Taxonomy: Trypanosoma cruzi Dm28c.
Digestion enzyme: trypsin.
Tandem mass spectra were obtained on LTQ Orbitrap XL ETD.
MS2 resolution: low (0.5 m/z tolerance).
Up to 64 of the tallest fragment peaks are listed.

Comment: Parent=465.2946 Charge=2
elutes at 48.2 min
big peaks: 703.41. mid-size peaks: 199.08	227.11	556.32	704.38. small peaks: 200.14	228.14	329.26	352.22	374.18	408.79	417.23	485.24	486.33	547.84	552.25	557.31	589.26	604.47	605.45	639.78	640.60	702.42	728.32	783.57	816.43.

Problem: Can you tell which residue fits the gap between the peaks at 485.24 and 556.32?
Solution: With a residue mass of 71.04, alanine (A) matches the gap of 71.08.

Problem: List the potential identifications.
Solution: IIFAPIQK
ID confidence: 85%
Alternatives: IIFAPLQK (prob. 15%)
These differ only by I and L, which have the same mass.

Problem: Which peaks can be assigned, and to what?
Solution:
485.24  y_4
556.32  y_5
703.41  y_6
352.22  y_6++
227.11  b_2
374.18  b_3
199.08  a_2
417.23  a_4
486.33  y_4 iso1
557.31  y_5 iso1
704.38  y_6 iso1

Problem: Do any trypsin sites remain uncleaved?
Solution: Zero missed sites.

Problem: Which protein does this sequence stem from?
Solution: Flagellum-adhesion glycoprotein (TCDM_03244, V5BP43), residues 193 to 200.

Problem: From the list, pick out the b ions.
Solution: b2 and b3.

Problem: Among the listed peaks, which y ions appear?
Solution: y4, y5 and y6.